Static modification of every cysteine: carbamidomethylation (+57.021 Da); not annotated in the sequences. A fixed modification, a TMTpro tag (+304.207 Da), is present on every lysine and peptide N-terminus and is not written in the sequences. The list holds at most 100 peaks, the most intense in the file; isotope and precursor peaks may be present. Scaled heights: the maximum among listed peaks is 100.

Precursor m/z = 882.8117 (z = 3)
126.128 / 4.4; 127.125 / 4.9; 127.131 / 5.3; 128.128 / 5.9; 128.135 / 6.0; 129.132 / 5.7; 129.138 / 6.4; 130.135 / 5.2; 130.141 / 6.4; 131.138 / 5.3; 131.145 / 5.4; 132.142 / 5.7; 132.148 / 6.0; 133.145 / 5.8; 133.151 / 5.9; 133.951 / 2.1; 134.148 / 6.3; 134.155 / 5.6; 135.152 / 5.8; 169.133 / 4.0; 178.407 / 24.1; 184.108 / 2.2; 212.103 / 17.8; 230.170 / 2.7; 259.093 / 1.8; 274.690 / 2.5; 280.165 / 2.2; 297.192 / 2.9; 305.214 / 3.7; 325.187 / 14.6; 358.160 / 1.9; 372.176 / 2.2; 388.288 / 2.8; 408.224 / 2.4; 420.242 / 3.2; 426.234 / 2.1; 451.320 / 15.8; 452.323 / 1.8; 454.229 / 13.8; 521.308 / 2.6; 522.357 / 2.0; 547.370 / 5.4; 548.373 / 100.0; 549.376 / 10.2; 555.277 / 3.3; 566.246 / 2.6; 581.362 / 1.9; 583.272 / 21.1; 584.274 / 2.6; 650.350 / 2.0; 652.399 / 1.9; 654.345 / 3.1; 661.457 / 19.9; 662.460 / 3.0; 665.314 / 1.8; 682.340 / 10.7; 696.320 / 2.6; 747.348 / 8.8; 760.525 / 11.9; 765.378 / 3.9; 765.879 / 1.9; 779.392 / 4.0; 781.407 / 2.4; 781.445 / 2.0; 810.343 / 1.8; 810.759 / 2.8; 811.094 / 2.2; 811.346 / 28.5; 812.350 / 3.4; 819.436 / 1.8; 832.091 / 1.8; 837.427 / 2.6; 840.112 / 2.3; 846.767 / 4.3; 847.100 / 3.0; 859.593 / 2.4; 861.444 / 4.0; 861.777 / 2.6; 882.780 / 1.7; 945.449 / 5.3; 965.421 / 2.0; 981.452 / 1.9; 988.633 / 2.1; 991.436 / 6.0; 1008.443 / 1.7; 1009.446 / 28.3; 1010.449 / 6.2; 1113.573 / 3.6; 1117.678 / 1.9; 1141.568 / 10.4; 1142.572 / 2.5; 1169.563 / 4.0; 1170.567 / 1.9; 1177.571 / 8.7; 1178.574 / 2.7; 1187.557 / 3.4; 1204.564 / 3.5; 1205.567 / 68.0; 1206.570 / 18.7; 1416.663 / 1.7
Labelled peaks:
- y1+, 451.320
- y2+, 548.373
- y2++, 274.690
- y3+, 661.457
- y4+, 760.525
- y5+, 859.593
- y6+, 988.633
- y7+, 1117.678
- b1+, 420.242
- b3+, 696.320
- b4+, 811.346
- b6+, 1009.446
- b8+, 1205.567
- b10+, 1416.663
- b4-CH4SO+, 747.348
- b6-CH4SO+, 945.449
- b6-H2O+, 991.436
- b8-CH4SO+, 1141.568
- b8-H2O+, 1187.557
- a6+, 981.452
- a8+, 1177.571
- int(PN-CO), 184.108
- int(PN), 212.103
- int(EE), 259.093
- int(PNI), 325.187
- int(EEV), 358.160
- int(IEE), 372.176
- int(PVPN), 408.224
- int(PNIE), 454.229
- int(PVPNI), 521.308
- int(PNIEE), 583.272
- int(PVPNIE), 650.350
- int(PNIEEV), 682.340
- cleaved tag, 305.214
- tag reporter, 126.128
- tag reporter, 127.125
- tag reporter, 127.131
- tag reporter, 128.128
- tag reporter, 128.135
- tag reporter, 129.132
- tag reporter, 129.138
- tag reporter, 130.135
- tag reporter, 130.141
- tag reporter, 131.138
- tag reporter, 131.145
- tag reporter, 132.142
- tag reporter, 132.148
- tag reporter, 133.145
- tag reporter, 133.151
- tag reporter, 134.148
- tag reporter, 134.155
- tag reporter, 135.152
- y1+ isotope, 452.323
- y2+ isotope, 549.376
- int(PNIEE) isotope, 584.274
- y3+ isotope, 662.460
- b4+ isotope, 812.350
- b6+ isotope, 1010.449
- b8-CH4SO+ isotope, 1142.572
- a8+ isotope, 1178.574
- b8+ isotope, 1206.570
Likeliest peptide: DM(+15.99)EDPTPVPNIEEVVLPK
Conf.: confident
Calculated mass: 2645.4119 Da; Precursor mass error: +0.5 ppm; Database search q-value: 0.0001; Protein match: SWI/SNF complex subunit SMARCC1 (SMARCC1, Q92922); Organism: Homo sapiens; Neutral mass: 2645.413 Da; Stretches of unproven order: M2-E3, P5-T6, P7-V8, P9-N10

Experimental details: Source organism: Homo sapiens. Digestion protease: trypsin. Tandem mass spectra were obtained on Orbitrap Fusion Lumos by means of HCD fragmentation.